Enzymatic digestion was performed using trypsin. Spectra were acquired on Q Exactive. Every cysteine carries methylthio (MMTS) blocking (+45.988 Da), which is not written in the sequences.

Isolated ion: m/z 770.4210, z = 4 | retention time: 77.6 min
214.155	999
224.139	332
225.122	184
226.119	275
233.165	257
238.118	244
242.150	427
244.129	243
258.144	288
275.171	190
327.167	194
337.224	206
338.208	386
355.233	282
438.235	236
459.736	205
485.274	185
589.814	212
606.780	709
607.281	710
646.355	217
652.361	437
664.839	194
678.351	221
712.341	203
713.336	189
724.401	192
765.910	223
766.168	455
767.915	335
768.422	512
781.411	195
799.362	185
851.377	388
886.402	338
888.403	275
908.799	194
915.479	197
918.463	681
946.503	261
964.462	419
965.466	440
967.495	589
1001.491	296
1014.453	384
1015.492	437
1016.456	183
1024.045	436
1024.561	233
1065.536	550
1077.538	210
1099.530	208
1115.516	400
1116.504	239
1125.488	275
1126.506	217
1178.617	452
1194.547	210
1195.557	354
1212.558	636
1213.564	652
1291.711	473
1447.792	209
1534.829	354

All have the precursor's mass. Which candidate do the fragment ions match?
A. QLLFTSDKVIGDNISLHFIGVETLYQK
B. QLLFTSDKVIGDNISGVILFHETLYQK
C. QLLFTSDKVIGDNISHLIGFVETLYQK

QLLFTSDKVIGDNISGVILFHETLYQK, candidate B.

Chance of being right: 0.99
Fragment assignments:
214.16  a2
918.46  y7
967.50  y17(2+)
1065.54  y8
768.42  y13(2+) 13C
1291.71  y10
766.17  prec-NH3(4+)
1178.62  y9
652.36  y5
1024.05  y18(2+)
242.15  b2
338.21  b3-NH3
1534.83  y13
767.92  y13(2+)
224.14  b2-H2O
258.14  y2-NH3
355.23  b3
946.50  y25(3+)
244.13  int. DK
438.24  y3
765.91  prec-H2O(4+)
646.36  y10(2+)
589.81  y9(2+)
1447.79  y12
337.22  b3-H2O
459.74  y7(2+)
915.48  b8-H2O
781.41  y6
908.80  y24(3+)
724.40  y12(2+)
275.17  y2
485.27  b4-NH3
225.12  b2-NH3